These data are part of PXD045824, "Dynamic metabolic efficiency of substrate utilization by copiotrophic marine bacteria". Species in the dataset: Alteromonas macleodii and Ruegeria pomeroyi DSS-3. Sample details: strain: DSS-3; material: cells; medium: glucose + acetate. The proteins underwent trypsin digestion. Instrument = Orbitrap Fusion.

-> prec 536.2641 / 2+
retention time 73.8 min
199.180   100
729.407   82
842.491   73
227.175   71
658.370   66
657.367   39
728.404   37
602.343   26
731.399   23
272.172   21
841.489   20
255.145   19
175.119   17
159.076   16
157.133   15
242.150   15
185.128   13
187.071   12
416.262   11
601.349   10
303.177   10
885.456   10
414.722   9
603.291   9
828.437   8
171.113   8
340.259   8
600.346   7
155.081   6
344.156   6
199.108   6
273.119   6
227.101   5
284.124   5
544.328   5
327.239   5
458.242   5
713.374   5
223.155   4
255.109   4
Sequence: DAGPEWLQR
Reliability: 99%
Modifications: none; Calculated monoisotopic mass: 1070.5145 Da; Protein match: Uncharacterized protein (SPO2724, Q5LPX2); Residues: 1194-1202; Measured neutral mass: 1070.514 Da; Stretches of unproven order: D1-A2, P4-E5
Identified fragments:
ion	m/z
a(2)	159.076
y(1)	175.119
b(2)	187.071
y(2)	303.177
y(6) 2+	414.722
y(3)	416.262
y(4)	602.343
y(5)-H2O	713.374
y(6)	828.437
y(7)	885.456